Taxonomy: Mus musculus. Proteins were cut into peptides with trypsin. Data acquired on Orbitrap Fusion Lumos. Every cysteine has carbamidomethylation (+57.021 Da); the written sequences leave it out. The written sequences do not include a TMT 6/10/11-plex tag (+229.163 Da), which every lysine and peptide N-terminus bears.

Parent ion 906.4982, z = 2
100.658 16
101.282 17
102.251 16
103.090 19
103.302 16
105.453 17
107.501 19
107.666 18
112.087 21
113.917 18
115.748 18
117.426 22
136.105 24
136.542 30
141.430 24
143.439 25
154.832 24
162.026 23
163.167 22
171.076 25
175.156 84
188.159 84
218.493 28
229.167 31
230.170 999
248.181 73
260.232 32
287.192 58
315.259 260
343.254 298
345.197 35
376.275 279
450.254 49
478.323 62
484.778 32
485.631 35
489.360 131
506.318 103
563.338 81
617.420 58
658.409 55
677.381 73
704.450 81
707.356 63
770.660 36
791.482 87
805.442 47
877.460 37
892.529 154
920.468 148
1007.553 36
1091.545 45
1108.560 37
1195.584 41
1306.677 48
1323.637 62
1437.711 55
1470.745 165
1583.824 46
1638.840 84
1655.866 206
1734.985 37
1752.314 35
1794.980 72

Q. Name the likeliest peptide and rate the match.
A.
1. IYGNQDTSSQLK [0.99]

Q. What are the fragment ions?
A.
y1: 376.28
y2: 489.36
y3: 617.42
y4: 704.45
y5: 791.48
y6: 892.53
y7: 1007.55
y10: 1306.68
b1: 343.25
b2: 506.32
b3: 563.34
b4: 677.38
b5: 805.44
b6: 920.47
b9: 1195.58
b10: 1323.64
a1: 315.26
a2: 478.32
cleaved tag: 230.17

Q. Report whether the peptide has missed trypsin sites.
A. No, none.